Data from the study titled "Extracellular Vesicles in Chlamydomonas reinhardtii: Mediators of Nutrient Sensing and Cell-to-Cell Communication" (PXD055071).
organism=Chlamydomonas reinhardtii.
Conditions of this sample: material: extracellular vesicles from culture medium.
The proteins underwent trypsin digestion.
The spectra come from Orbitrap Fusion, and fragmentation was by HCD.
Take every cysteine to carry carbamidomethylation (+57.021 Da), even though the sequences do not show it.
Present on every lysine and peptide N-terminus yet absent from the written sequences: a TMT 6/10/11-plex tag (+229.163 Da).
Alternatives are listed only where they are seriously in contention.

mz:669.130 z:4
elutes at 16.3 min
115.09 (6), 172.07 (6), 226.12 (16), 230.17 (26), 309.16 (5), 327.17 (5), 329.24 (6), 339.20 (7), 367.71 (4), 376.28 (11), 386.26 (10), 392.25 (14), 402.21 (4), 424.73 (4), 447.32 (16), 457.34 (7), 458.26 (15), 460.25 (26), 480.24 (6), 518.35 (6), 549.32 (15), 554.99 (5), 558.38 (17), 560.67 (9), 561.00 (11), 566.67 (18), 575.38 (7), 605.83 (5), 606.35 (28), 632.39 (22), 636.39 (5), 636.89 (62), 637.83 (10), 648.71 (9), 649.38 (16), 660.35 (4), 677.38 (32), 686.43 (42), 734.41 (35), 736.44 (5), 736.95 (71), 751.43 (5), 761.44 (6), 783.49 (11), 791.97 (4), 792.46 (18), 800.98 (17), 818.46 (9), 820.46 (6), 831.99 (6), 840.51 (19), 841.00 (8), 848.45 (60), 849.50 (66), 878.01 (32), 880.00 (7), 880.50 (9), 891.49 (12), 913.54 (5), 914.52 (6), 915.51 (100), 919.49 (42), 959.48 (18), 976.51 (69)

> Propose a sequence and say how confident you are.
VGYGAGNAGPQTVKPGEGGAAK
Posterior probability: 0.99
Alternative assignments: nothing close

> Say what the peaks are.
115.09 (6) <none>, 172.07 (6) <internal-GN>, 226.12 (16) <internal-PQ>, 230.17 (26) <cleaved tag>, 309.16 (5) <internal-PQT-18>, 327.17 (5) <internal-PQT>, 329.24 (6) <b1>, 339.20 (7) <none>, 367.71 (4) <none>, 376.28 (11) <y1>, 386.26 (10) <b2>, 392.25 (14) <none>, 402.21 (4) <none>, 424.73 (4) <none>, 447.32 (16) <y2>, 457.34 (7) <internal-VK>, 458.26 (15) <y8^2>, 460.25 (26) <none>, 480.24 (6) <none>, 518.35 (6) <y3>, 549.32 (15) <b3>, 554.99 (5) <none>, 558.38 (17) <internal-TVK>, 560.67 (9) <none>, 561.00 (11) <none>, 566.67 (18) <y13^3>, 575.38 (7) <y4>, 605.83 (5) <none>, 606.35 (28) <b4>, 632.39 (22) <y5>, 636.39 (5) <none>, 636.89 (62) <y9^2>, 637.83 (10) <none>, 648.71 (9) <none>, 649.38 (16) <none>, 660.35 (4) <none>, 677.38 (32) <b5>, 686.43 (42) <y10^2>, 734.41 (35) <b6>, 736.44 (5) <none>, 736.95 (71) <y11^2>, 751.43 (5) <none>, 761.44 (6) <y6>, 783.49 (11) <internal-PQTVK>, 791.97 (4) <y12-18^2>, 792.46 (18) <y12-17^2>, 800.98 (17) <y12^2>, 818.46 (9) <y7>, 820.46 (6) <a7>, 831.99 (6) <none>, 840.51 (19) <none>, 841.00 (8) <y13-17^2>, 848.45 (60) <b7>, 849.50 (66) <none>, 878.01 (32) <y14^2>, 880.00 (7) <b14^2>, 880.50 (9) <b14^2+i>, 891.49 (12) <a8>, 913.54 (5) <y15^2>, 914.52 (6) <none>, 915.51 (100) <y8>, 919.49 (42) <b8>, 959.48 (18) <b9-17>, 976.51 (69) <b9>

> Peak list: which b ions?
b1, b2, b3, b4, b5, b6, b7, b8, b9 and b14.

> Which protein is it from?
Uncharacterized protein (CHLRE_09g390763v5, A8J195), residues 187 to 208.

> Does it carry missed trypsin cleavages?
It has none.

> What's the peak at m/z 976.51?
Ion b9 is the peak at m/z 976.51: the first 9 residues (VGYGAGNAG), charge 1+.